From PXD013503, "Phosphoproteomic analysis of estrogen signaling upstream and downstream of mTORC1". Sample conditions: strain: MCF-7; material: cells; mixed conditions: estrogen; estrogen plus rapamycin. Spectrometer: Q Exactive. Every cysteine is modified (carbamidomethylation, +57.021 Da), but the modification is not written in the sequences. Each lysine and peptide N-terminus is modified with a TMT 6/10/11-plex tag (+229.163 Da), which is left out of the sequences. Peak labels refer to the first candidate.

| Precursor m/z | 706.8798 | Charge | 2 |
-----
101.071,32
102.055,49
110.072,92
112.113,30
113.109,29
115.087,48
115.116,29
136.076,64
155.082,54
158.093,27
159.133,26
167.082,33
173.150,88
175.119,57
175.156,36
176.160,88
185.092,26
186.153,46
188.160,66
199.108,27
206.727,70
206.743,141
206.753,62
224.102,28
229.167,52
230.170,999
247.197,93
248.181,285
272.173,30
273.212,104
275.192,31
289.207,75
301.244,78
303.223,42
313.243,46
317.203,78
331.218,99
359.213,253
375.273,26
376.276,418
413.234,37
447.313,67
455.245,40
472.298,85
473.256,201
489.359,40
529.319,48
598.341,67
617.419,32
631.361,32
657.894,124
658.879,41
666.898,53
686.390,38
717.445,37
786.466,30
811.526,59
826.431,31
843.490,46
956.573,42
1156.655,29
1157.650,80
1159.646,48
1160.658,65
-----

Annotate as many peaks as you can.
m/z 102.055: imm E
m/z 230.170: intact tag
m/z 331.218: a1
m/z 359.213: b1
m/z 376.276: y1
m/z 472.298: b2
m/z 489.359: y2
m/z 529.319: b3
m/z 598.341: b4-H3PO4
m/z 657.894: p-H3PO4^2+
m/z 717.445: y5
m/z 786.466: y6-H3PO4
m/z 826.431: b7-H3PO4
m/z 843.490: y7-H3PO4
m/z 956.573: y8-H3PO4

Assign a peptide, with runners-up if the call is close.
ELGS(+79.97)GGNIK (prob. 0.99)

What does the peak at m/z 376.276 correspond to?
That's y1 at m/z 376.276, in other words the last residue (K), charge 1+.

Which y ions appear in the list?
y1, y2 and y5.